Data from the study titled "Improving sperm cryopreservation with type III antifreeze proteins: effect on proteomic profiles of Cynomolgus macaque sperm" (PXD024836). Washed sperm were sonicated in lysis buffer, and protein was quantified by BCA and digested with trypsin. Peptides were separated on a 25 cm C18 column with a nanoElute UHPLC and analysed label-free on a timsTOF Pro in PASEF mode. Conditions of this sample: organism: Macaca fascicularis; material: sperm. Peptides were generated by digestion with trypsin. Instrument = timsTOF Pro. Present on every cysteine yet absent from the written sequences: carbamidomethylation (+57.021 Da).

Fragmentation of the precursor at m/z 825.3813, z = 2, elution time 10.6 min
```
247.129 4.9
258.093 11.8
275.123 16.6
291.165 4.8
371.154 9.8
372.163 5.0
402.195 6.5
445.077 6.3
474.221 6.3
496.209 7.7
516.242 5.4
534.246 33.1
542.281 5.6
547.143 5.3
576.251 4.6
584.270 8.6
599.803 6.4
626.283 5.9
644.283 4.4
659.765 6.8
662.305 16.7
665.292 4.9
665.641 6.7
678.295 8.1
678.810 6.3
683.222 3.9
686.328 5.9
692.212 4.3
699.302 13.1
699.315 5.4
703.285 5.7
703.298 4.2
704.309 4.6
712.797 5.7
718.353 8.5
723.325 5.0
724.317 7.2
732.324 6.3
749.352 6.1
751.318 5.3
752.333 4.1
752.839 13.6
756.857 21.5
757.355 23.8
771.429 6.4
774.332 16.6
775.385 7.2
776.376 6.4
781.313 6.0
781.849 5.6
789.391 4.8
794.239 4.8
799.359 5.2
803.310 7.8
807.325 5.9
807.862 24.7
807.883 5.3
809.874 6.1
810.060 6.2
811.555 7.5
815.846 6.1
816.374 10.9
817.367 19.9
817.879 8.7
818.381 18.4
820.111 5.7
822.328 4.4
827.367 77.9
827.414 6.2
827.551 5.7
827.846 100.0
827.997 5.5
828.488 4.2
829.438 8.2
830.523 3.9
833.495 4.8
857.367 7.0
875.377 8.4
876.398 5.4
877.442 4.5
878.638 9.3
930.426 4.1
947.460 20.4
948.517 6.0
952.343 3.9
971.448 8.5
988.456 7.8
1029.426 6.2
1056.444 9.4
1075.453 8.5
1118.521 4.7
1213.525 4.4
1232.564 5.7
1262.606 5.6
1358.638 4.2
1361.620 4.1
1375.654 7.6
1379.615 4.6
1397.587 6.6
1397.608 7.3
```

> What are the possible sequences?
HHNWQATLQNESGK
Certainty: 99%

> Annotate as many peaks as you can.
534.246 y(5) | 757.355 y(13) 2+ isotope | 756.857 y(13) 2+ | 947.460 y(9) | 662.305 y(6) | 774.332 b(6) | 275.123 b(2) | 816.374 precursor-H2O 2+ | 371.154 b(3)-H2O | 971.448 b(8)-NH3 | 875.377 b(7) | 988.456 b(8) | 1375.654 y(12) | 775.385 y(7) | 857.367 b(7)-H2O | 402.195 y(4)-H2O | 516.242 y(5)-H2O | 247.129 a(2) | 291.165 y(3) | 644.283 y(6)-H2O | 1213.525 b(10)-NH3 | 1358.638 y(12)-NH3 | 703.298 b(5) | 752.333 b(13) 2+